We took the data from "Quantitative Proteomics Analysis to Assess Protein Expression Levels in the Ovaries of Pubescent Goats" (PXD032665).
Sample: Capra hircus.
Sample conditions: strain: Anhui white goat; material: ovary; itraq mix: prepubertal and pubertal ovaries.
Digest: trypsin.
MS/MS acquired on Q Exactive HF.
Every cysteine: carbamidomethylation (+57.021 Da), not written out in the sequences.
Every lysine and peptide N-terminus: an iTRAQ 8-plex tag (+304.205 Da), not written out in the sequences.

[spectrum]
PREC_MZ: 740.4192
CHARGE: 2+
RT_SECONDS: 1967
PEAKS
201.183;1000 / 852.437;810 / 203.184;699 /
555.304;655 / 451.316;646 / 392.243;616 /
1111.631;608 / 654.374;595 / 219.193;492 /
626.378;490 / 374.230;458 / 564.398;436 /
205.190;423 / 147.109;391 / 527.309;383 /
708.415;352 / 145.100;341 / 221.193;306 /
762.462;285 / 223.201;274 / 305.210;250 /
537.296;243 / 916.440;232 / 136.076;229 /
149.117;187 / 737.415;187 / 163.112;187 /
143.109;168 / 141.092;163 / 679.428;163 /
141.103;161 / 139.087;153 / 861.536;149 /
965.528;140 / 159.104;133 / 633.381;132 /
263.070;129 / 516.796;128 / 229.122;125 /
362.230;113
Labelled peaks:
451.316 y1
564.398 y2
679.428 y3
392.243 b1
555.304 b2
654.374 b3
916.440 b5
762.462 y4-CH4SO
861.536 y5-CH4SO
537.296 b2-H2O
737.415 b4-CH4SO
852.437 b5-CH4SO
527.309 a2
626.378 a3
708.415 precursor-CH4SO++
136.076 immonium Y
305.210 tag ion
Top hit: SYVM[+15.9949]DIK - 99%
PTMs: oxidation on M4
Intensity explained: 49%
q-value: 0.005
Stretches of unproven order: none